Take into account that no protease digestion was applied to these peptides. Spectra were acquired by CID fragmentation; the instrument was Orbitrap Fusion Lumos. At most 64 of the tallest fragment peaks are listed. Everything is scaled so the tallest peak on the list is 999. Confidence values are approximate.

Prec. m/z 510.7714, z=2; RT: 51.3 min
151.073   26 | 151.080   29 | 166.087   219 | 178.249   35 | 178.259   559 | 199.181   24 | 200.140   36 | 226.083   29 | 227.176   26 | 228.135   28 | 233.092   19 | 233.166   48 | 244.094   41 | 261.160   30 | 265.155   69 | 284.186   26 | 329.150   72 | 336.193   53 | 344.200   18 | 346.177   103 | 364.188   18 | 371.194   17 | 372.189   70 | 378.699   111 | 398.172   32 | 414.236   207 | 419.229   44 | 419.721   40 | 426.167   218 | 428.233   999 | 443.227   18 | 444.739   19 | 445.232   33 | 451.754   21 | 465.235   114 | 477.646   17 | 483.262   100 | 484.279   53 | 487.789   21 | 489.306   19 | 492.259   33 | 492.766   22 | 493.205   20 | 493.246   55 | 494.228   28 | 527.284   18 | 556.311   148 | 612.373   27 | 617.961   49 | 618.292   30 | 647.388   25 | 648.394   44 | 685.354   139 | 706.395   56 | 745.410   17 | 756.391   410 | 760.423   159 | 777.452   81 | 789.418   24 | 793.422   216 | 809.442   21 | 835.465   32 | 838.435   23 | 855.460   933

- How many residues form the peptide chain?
  9 amino acid residues.

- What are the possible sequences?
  {"NEKALEAVF": 0.99}

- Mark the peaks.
  y1+ +F 166.087
y2+ +V 265.155
y3+ +A 336.193
y4+ +E 465.235
y7+ +KAL 777.452
b2+ +NE 244.094
b3+ +K 372.189
b4+ +A 443.227
b5+ +L 556.311
b6+ +E 685.354
b7+ +A 756.391
b7++ 378.699
b8+ +V 855.460
b8++ 428.233
y7-NH3+ 760.423
b2-H2O+ 226.083
b8-NH3+ 838.435
b8-H2O++ 419.229
b8-NH3++ 419.721
internal KA 200.140

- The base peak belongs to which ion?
  The m/z 428.233 peak is b8++, meaning the first 8 residues (NEKALEAV), charge 2+.

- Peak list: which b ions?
  b2, b3, b4, b5, b6, b7 and b8.

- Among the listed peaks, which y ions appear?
  y1, y2, y3, y4 and y7.

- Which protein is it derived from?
  RNA-binding motif protein, X chromosome (RBMX, P38159), residues 20 to 28.